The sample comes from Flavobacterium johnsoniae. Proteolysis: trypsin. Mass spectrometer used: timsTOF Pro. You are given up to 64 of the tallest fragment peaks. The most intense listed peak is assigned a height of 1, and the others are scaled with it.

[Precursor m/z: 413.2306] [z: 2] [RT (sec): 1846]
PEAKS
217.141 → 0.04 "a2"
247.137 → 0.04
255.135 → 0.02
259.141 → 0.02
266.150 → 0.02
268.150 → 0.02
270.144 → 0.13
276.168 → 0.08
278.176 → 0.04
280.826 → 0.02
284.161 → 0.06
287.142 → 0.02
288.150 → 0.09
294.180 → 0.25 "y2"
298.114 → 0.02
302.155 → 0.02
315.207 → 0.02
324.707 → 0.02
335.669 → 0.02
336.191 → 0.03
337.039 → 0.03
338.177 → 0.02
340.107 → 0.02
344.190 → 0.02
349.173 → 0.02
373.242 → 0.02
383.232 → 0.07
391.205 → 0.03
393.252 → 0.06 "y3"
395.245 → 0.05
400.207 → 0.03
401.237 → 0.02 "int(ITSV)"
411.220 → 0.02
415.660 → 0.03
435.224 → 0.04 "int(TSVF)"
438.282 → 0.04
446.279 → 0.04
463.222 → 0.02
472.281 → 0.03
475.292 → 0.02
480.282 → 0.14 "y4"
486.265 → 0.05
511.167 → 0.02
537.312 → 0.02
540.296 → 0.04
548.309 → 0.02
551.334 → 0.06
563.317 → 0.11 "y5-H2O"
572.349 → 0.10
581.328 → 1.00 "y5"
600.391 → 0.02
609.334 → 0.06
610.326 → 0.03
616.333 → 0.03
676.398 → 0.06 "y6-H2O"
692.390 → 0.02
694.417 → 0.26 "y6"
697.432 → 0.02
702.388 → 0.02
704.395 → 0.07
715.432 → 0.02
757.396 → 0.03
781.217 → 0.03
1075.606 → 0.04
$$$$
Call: MITSVFK
P(correct): 99%
Also possible: none in contention
Modified residues: none; Mass error: +0.0 ppm; Share of listed intensity explained: 51%; Backbone bonds with an ion: 5 of 6; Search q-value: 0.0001; Residues whose order the peaks leave open: F6-K7